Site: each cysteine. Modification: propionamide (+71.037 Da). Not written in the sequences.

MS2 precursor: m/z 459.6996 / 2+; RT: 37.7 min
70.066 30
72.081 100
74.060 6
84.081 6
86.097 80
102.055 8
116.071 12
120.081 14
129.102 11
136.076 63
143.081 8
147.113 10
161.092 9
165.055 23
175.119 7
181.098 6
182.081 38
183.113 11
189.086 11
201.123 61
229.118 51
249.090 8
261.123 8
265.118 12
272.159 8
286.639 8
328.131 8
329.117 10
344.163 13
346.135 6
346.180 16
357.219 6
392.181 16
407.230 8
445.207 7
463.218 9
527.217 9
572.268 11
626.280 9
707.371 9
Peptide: VEYPTM(ox)Y
Estimated confidence: high, 95%
Mods: oxidation on M6 | Explained intensity: 60% | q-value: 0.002 | Neutral mass: 917.385 Da | Specificity: one end was not made by the enzyme | Stretches of unproven order: V1-E2, P4-T5
Marked peaks: immonium V 72.081 | immonium Y 136.076 | a2 201.123 | b2 229.118 | y1 182.081 | immonium P 70.066 | b3 392.181 | y2-CH4SO 265.118 | b5-H2O 572.268 | y2 329.117 | y5-CH4SO 626.280 | y4 527.217 | y4-CH4SO 463.218 | immonium E 102.055 | internal-YP 261.123 | internal-TM(ox) 249.090 | immonium T 74.060

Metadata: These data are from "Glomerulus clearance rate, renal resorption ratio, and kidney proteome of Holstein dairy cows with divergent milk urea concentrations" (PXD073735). The sample under study is from Bos taurus. Experimental condition: strain: German Holstein; material: kidney cortex and medulla; medium: total mixed ration, 15% crude protein. Proteins were cut into peptides with trypsin. The mass spectrometer used for acquisition was Q Exactive HF.